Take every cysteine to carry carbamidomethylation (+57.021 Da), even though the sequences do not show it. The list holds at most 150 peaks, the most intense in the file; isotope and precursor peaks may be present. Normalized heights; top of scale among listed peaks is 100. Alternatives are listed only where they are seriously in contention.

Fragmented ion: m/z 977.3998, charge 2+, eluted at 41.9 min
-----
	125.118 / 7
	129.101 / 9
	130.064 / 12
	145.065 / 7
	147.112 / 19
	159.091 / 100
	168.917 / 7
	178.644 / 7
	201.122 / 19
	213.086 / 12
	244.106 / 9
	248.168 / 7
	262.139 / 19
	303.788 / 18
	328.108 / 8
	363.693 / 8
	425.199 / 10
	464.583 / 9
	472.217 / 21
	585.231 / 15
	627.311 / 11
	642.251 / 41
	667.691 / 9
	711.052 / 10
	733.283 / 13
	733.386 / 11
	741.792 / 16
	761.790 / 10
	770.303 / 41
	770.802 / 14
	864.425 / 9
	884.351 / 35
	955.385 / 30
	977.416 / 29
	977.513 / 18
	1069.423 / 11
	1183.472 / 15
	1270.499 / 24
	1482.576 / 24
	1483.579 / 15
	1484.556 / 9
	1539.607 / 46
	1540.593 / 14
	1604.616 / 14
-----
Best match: DLWGPDSNNANQGCYDK, 0.99
Modifications: only the fixed ones | Calculated mass: 1952.7959 Da | Error: -5.6 ppm | Intensity explained: 70% | Bond coverage: 13 of 16 | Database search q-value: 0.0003 | Precursor neutral mass: 1952.785 Da | Order not fixed by the main ion series: D1-W3, P5-D6
Peaks accounted for:
ion	m/z
y1-18	129.101
y1	147.112
W immonium	159.091
a2	201.122
internal PD	213.086
internal WG	244.106
y2	262.139
y3	425.199
b4	472.217
y4	585.231
y5	642.251
y13-17^2	733.283
y13^2	741.792
y14-17^2	761.790
y6	770.303
y7	884.351
y8	955.385
y9	1069.423
y10	1183.472
y11	1270.499
y13	1482.576
y13 iso1	1483.579
y14	1539.607

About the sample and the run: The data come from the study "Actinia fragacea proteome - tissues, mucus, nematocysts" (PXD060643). Source organism: Actinia fragacea. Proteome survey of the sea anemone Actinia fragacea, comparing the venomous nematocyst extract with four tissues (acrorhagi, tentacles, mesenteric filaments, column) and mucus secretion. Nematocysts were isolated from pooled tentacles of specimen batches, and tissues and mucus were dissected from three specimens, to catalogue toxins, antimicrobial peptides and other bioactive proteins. Peptides were generated by digestion with trypsin. Which instrument and fragmentation? Q Exactive HF and HCD.